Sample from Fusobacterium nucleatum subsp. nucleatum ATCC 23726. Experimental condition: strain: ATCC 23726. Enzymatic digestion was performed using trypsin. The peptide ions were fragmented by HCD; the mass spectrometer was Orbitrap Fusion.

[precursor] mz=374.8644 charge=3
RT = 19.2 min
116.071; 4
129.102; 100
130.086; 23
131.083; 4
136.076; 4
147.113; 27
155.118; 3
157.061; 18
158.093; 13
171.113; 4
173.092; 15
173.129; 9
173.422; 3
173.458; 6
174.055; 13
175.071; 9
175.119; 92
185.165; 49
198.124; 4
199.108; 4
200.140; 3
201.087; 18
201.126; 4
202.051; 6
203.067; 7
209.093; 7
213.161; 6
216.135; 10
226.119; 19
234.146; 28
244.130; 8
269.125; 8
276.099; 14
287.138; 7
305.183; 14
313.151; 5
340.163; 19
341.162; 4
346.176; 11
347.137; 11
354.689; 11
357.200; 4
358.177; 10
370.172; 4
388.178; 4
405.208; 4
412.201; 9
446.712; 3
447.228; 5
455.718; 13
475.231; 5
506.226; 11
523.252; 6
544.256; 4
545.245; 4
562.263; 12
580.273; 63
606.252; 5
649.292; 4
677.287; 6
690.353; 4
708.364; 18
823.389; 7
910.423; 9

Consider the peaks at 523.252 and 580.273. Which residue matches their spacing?
The residue mass of glycine (G) is 57.021, which matches the gap of 57.021.

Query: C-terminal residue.
K, that is, lysine.

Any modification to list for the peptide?
Yep: dioxidation on W7.

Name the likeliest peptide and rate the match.
VLSDKGW(diox)ASK [very likely, 90%]

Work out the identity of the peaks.
129.102	y(1)-H2O
130.086	y(1)-NH3
147.113	y(1)
185.165	a(2)
213.161	b(2)
216.135	y(2)-H2O
234.146	y(2)
305.183	y(3)
346.176	y(6)-NH3 2+
347.137	internal GW(diox)A
354.689	y(6) 2+
412.201	y(7) 2+
446.712	y(8)-H2O 2+
455.718	y(8) 2+
475.231	internal KGW(diox)A
506.226	y(4)-NH3
523.252	y(4)
562.263	y(5)-H2O
580.273	y(5)
690.353	y(6)-H2O
708.364	y(6)
823.389	y(7)
910.423	y(8)

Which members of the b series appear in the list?
b2.

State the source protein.
Elongation factor Tu (tuf, Q8R603), residues 35 to 44.

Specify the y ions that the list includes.
y1, y2, y3, y4, y5, y6, y7 and y8.

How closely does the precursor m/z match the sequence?
By calculation the m/z is 374.8645, which means an error of -0.3 ppm.